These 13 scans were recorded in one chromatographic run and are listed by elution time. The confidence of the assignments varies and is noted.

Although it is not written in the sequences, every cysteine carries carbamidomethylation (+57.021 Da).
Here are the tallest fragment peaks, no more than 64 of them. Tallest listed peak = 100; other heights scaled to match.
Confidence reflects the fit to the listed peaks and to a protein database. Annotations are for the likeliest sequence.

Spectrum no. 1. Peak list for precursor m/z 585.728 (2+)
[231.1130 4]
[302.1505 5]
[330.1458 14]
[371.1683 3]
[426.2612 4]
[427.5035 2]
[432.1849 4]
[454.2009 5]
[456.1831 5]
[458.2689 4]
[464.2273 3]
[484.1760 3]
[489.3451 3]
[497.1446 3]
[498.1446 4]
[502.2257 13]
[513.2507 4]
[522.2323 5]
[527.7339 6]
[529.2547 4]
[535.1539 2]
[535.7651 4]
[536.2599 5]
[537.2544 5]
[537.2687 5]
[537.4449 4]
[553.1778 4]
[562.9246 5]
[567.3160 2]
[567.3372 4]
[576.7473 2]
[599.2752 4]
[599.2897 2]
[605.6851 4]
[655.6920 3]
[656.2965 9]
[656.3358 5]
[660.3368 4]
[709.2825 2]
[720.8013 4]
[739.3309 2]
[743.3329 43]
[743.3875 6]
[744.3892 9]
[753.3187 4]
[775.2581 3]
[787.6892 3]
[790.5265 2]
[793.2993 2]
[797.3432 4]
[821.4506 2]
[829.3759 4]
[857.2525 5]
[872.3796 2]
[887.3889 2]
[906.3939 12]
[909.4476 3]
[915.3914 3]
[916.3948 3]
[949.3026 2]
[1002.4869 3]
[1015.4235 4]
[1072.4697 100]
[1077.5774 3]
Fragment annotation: 599.2752 = y5 | 656.2965 = y6 +G | 743.3329 = y7 +S | 906.3939 = y8 +Y | 502.2257 = y9^2 +P | 330.1458 = b3-H3PO4 | 497.1446 = b4-H2O
Ranked matches: {"S(ph)PYSGSSYSR": "99%"}
Molecular formula: C46H68N13O21P; Bond coverage: 5 of 9; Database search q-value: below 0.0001; Organism: Homo sapiens

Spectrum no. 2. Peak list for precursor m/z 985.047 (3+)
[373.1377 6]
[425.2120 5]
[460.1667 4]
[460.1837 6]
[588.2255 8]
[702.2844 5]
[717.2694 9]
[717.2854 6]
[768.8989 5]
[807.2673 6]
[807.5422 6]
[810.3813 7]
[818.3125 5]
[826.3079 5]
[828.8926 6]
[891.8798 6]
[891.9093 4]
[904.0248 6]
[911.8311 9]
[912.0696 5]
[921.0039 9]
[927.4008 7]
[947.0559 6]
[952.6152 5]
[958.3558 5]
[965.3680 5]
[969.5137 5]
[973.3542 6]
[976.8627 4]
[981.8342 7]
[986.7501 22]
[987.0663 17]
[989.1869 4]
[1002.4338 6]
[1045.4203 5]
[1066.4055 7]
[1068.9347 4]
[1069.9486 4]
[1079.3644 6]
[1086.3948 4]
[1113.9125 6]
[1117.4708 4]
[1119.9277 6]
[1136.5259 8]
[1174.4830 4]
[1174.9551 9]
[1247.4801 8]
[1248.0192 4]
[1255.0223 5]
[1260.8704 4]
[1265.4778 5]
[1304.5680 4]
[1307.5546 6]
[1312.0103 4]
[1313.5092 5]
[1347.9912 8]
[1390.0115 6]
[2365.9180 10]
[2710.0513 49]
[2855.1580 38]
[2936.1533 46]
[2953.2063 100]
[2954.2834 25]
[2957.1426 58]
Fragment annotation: 425.2120 = y3 +SYR | 891.8798 = y16^2 | 927.4008 = y17^2 +A | 2365.9180 = y21 | 1247.4801 = y22^2 +Q | 1312.0103 = y23^2 +E | 2710.0513 = y24 +S | 904.0248 = y24^3 | 460.1667 = b4 | 588.2255 = b5 +Q | 717.2694 = b6 +E | 818.3125 = b7 +T | 976.8627 = b17^2 | 1390.0115 = b25^2 | 1069.9486 = y20-H3PO4^2 | 1174.9551 = y21-NH3^2
Ranked matches: {"DQSEQETS(ph)DADQHVTSNASDSESSYR": "55%", "DQSEQETSDADQHVTSNAS(ph)DSESSYR": "10%", "DQSEQET(ph)SDADQHVTSNASDSESSYR": "5%", "DQSEQETSDADQHVTS(ph)NASDSESSYR": "5%", "none of these": "25%"}

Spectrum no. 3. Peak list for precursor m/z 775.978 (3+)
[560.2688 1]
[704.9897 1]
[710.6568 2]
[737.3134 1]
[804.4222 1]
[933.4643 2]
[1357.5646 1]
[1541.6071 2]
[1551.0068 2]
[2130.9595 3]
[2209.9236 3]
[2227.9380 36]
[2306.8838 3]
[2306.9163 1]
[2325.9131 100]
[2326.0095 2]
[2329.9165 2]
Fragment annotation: 804.4222 = y7 | 933.4643 = y8 +E | 560.2688 = y10^2 +GE | 1357.5646 = y12 +S(ph)A | 1541.6071 = y14-H3PO4 | 2325.9131 = precursor
Ranked matches: {"KDSNELS(ph)DS(ph)AGEEDSADLKR": "55%", "KDS(ph)NELSDS(ph)AGEEDSADLKR": "30%", "KDS(ph)NELS(ph)DSAGEEDSADLKR": "5%"}
Organism: Homo sapiens

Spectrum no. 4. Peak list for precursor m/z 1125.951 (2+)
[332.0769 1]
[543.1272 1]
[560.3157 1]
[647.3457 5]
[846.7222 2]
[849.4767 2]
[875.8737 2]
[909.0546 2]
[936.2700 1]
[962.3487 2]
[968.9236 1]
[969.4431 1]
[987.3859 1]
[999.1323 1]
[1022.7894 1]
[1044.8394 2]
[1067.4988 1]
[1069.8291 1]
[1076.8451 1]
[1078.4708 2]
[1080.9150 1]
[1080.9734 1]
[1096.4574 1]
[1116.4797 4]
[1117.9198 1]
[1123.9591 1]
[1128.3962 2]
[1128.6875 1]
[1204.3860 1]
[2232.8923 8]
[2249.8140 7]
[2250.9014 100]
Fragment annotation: 647.3457 = y6 | 968.9236 = y20^2 | 543.1272 = b4 | 1204.3860 = b12
Ranked matches: {"M(ox)S(ph)PMGTASGSNSPTSDSASVQR": "35%", "M(ox)SPMGTASGSNS(ph)PTSDSASVQR": "15%", "none of these": "50%"}

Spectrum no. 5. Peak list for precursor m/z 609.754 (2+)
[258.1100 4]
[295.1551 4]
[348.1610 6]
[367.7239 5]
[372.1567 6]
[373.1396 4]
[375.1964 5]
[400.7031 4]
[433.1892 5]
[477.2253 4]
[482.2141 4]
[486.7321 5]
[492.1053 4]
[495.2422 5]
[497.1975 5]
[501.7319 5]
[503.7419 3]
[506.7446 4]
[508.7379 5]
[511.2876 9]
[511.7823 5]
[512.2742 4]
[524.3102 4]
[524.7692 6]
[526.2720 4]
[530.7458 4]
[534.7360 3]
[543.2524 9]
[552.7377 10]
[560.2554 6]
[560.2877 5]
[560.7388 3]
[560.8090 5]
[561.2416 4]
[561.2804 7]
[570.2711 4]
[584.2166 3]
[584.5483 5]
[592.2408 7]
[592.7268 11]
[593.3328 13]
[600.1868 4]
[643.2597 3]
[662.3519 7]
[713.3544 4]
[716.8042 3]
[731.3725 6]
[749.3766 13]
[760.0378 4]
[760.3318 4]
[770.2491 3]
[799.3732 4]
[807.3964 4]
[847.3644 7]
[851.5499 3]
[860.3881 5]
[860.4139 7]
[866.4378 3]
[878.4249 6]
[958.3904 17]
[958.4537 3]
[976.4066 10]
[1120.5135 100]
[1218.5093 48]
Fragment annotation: 593.3328 = y5 | 760.3318 = y6 +S(ph) | 847.3644 = y7 +S | 976.4066 = y8 +E | 552.7377 = y9^2 +Q | 372.1567 = b3 +NQE | 662.3519 = y6-H3PO4 | 375.1964 = y7-H3PO4^2 | 878.4249 = y8-H3PO4 | 958.3904 = y8-H2O | 1218.5093 = precursor
Ranked matches: {"NQESS(ph)FEAVK": "98%"}
Molecular formula: C48H76N13O22P; Bond coverage: 5 of 9; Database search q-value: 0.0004; Organism: Homo sapiens

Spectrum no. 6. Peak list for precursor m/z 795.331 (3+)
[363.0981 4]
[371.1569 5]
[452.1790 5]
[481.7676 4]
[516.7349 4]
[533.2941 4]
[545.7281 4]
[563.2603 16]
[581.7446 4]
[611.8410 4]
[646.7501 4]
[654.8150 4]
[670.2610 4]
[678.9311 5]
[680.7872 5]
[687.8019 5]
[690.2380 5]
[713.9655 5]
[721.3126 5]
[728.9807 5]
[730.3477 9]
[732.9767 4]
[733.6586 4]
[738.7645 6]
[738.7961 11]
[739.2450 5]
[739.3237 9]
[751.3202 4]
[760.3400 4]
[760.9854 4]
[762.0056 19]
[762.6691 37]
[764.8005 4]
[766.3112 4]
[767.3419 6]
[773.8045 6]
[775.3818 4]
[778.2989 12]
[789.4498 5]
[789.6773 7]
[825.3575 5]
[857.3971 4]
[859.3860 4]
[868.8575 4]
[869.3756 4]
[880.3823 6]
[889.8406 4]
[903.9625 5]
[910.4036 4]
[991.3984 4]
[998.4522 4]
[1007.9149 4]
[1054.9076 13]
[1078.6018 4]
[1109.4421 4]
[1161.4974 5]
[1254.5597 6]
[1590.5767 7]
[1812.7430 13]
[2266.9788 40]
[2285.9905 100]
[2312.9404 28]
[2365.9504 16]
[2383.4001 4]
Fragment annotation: 778.2989 = y6 | 563.2603 = y9^2 +PIH | 646.7501 = y10^2 +S(ph) | 738.7961 = y12^2 +PS | 2312.9404 = y19 | 371.1569 = b4 | 1054.9076 = b18^2 | 1161.4974 = b11-H3PO4 | 670.2610 = b12-NH3^2 | 762.6691 = precursor-H3PO4^3 | 721.3126 = internal-PIHEED
Ranked matches: {"APDSTLRS(ph)PSS(ph)PIHEEDEEK": "65%", "APDST(ph)LRSPSS(ph)PIHEEDEEK": "10%", "none of these": "25%"}

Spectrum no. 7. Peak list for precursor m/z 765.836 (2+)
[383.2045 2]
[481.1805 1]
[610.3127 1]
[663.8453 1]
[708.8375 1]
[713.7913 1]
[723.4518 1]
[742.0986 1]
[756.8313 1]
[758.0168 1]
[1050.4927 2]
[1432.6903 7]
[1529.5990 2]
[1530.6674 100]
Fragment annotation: 1050.4927 = y9 | 481.1805 = b4 | 383.2045 = b4-H3PO4 | 756.8313 = precursor-H2O^2 | 1530.6674 = precursor
Ranked matches: {"NKAS(ph)PQSEFMPSK": "60%", "none of these": "40%"}

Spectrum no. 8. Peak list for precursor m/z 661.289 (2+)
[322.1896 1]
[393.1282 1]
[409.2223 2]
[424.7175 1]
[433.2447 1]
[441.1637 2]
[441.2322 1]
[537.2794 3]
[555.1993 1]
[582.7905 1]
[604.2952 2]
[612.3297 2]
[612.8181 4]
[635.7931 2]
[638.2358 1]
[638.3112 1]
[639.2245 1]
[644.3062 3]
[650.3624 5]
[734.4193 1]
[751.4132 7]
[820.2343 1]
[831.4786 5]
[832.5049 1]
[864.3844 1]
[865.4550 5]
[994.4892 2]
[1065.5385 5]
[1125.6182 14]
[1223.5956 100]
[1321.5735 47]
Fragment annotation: 734.4193 = y6 | 831.4786 = y7 +P | 393.1282 = b3-H3PO4 | 820.2343 = b6-H2O | 1321.5735 = precursor
Ranked matches: {"S(ph)RS(ph)PYSPVLR": "60%", "none of these": "40%"}

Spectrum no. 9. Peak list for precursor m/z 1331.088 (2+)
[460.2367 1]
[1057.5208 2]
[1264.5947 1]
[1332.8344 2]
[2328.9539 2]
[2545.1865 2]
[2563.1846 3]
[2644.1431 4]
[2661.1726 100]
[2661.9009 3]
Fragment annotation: no assignments
Ranked matches: {"QQAAYYAQTS(ph)PQGMPQHPPAPQGQ": "25%", "QQAAYY(ph)AQTSPQGMPQHPPAPQGQ": "15%", "QQAAY(ph)YAQTSPQGMPQHPPAPQGQ": "15%", "none of these": "45%"}

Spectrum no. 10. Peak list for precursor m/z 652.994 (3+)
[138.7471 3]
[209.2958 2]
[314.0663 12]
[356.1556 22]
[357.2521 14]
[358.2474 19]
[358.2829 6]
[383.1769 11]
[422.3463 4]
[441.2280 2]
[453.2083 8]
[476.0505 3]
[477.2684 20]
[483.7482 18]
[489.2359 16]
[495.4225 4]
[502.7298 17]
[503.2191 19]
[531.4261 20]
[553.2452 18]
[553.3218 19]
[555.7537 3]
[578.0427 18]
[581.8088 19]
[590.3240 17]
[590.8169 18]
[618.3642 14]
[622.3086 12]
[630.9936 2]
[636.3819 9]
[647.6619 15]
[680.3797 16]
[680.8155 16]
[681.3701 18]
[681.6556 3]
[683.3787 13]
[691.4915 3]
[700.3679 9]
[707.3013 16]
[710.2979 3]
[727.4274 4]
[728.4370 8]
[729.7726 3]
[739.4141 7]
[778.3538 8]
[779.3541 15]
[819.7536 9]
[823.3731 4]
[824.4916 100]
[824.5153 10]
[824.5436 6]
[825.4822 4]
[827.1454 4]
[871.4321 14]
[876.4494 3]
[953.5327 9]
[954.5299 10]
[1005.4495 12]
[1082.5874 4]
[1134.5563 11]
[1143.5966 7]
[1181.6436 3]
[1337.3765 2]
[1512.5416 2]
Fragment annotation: 357.2521 = y3 +PLK | 727.4274 = y6 +QEI | 824.4916 = y7 +P | 953.5327 = y8 +E | 477.2684 = y8^2 | 1082.5874 = y9 +E | 590.3240 = y10^2 +P | 739.4141 = y14^2 | 871.4321 = y16^2 +S(ph)P | 707.3013 = b7 | 778.3538 = b8 +A | 502.7298 = b10^2 +PE | 581.8088 = y10-NH3^2 | 680.3797 = b8-H3PO4 | 710.2979 = internal-PEEPQE | 954.5299 = y8 isotope
Ranked matches: {"SKS(ph)PGLGAPEEPQEIPLK": "50%", "S(ph)KSPGLGAPEEPQEIPLK": "40%"}
Organism: Homo sapiens

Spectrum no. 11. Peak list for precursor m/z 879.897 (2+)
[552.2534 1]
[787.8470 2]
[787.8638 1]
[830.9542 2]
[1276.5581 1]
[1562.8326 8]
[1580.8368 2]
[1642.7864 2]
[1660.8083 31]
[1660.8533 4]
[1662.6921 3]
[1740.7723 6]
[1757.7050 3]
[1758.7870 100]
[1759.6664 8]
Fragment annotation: 552.2534 = y4 | 1276.5581 = b12-H3PO4 | 1758.7870 = precursor
Ranked matches: {"S(ph)PAEGSERLSLS(ph)PLR": "20%", "SPAEGS(ph)ERLSLS(ph)PLR": "20%", "SPAEGSERLS(ph)LS(ph)PLR": "15%", "none of these": "45%"}

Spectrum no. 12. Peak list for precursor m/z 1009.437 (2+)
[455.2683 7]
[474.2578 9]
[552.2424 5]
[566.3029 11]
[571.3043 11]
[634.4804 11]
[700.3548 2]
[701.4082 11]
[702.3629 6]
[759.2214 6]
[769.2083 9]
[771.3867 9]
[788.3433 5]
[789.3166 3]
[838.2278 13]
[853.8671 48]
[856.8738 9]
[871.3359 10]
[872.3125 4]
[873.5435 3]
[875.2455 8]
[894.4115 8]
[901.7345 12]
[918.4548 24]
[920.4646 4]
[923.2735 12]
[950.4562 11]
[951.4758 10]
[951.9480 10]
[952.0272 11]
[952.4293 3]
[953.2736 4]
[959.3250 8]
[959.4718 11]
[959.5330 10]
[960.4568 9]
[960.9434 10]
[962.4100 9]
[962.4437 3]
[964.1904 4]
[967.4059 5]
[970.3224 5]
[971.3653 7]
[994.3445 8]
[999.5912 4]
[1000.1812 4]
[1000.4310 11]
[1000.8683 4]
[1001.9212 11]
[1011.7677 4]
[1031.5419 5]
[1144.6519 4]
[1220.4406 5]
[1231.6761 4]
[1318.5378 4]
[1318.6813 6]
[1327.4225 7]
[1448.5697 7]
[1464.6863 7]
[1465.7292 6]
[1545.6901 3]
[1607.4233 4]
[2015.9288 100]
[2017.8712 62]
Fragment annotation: 474.2578 = y4 | 571.3043 = y5 +P | 700.3548 = y6 +E | 771.3867 = y7 +A | 918.4548 = y8 +F | 1031.5419 = y9 +I | 1231.6761 = y11 +SI | 1318.6813 = y12 +S | 952.4293 = y17^2 | 1318.5378 = b12 | 769.2083 = b7-H2O | 970.3224 = b9-NH3 | 960.4568 = precursor-H3PO4^2 | 1000.4310 = precursor-H2O^2 | 2017.8712 = precursor
Ranked matches: {"NDES(ph)SSSSIIFAEPTPEK": "35%", "NDESS(ph)SSSIIFAEPTPEK": "35%", "NDESSS(ph)SSIIFAEPTPEK": "25%"}
Organism: Homo sapiens

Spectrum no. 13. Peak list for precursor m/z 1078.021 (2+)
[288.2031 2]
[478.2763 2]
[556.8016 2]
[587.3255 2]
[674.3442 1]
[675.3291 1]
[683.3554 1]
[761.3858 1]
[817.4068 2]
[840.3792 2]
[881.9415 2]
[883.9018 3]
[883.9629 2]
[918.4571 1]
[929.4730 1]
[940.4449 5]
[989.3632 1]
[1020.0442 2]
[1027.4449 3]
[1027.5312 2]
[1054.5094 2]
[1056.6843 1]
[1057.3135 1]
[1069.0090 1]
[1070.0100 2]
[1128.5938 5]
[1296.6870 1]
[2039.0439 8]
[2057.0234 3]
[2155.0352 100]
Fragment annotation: 288.2031 = y2 +LR | 675.3291 = y5 +EEE | 817.4068 = y7 +AA | 918.4571 = y8 +T | 1128.5938 = y10 +PL | 1296.6870 = y12 +PA | 1027.4449 = b9 | 683.3554 = y13-H3PO4^2 | 587.3255 = b5-H2O | 674.3442 = b6-H2O | 761.3858 = b7-H3PO4 | 929.4730 = b9-H3PO4 | 1069.0090 = precursor-H2O^2 | 2155.0352 = precursor
Ranked matches: {"YLLSQSS(ph)PAPLTAAEEELR": "85%", "none of these": "15%"}
Molecular formula: C91H148N23O35P; Bond coverage: 6 of 18; Organism: Homo sapiens

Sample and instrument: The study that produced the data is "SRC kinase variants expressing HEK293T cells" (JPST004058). The sample derives from Homo sapiens. Digestion was done with trypsin.